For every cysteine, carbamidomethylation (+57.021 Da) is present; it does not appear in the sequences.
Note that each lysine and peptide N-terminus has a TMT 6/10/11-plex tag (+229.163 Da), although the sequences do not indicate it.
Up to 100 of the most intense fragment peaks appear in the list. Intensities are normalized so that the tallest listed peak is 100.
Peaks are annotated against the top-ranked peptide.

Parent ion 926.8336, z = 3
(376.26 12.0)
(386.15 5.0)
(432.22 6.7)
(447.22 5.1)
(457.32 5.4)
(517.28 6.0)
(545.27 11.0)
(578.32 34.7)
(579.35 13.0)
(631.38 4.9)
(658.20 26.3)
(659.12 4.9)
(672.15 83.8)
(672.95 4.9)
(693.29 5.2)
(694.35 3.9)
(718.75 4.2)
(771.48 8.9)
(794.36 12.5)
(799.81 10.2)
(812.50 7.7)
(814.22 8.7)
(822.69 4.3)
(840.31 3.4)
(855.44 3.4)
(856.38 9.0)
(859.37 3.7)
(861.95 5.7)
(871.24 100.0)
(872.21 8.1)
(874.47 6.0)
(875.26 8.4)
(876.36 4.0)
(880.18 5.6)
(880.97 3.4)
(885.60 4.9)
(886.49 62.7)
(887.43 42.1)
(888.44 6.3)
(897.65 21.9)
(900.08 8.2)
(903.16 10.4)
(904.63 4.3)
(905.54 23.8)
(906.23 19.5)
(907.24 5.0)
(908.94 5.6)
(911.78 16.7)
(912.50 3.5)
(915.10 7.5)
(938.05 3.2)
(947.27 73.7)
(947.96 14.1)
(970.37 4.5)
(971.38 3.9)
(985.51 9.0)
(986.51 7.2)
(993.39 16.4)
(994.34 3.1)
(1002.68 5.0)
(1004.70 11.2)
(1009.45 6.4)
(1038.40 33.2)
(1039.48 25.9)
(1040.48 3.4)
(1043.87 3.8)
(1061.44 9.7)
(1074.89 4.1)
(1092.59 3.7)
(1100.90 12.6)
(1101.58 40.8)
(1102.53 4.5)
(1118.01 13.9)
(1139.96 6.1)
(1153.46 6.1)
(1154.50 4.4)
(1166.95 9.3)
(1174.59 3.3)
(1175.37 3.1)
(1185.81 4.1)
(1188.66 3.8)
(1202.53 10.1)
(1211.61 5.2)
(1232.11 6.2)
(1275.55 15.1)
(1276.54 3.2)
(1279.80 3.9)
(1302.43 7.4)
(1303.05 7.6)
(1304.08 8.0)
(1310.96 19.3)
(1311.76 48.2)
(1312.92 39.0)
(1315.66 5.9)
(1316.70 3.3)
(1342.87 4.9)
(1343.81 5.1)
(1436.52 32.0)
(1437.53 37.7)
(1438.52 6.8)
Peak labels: y1 +K at 376.26, y2 +A at 447.22, y3 +M at 578.32, y4 +D at 693.29, y5 +T at 794.36, y7 +DE at 1038.40, y8 +D at 1153.46, y10 +PW at 1436.52, y10²⁺ at 718.75, y11²⁺ +K at 897.65, y12²⁺ +V at 947.27, y13²⁺ +D at 1004.70, y14²⁺ +L at 1061.44, y15²⁺ +L at 1118.01, b2 +SS[Formyl] at 432.22, b3 +I at 545.27, b4 +L at 658.20, b5 +L at 771.48, b6 +D at 886.49, b7 +V at 985.51, b8 +K at 1342.87, b8²⁺ at 672.15, b11²⁺ +PWD at 871.24, b13²⁺ +DE at 993.39, b15²⁺ +TD at 1100.90, b16²⁺ +M at 1166.95, b17²⁺ +A at 1202.53, a3 at 517.28, y3+i at 579.35, b4+i at 659.12, b6+i at 887.43, y7+i at 1039.48, y8+i at 1154.50, b8+i at 1343.81
Call: SS[Formyl]ILLDVKPWDDETDMAK [0.50]; S[Formyl]SILLDVKPWDDETDMAK [0.40]
The fragments leave the site open.
Protein: Elongation factor 1-beta (EEF1B2, P24534)
Observed mass: 2777.479 Da

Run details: In terms of species, the sample is from Homo sapiens. Recorded for this sample: run type: fraction series; strain: Jurkat; material: cells; health: T-cell acute lymphoblastic leukemia cell line; time: 4 hours; tmt channels: vehicle (DMSO) x3, ALV1 1 µM, ALV2 1 µM; fraction: 1. The digest was prepared with trypsin. Mass spectrometer Orbitrap Fusion Lumos, fragmentation CID. Fragment m/z values are accurate only to about 0.5.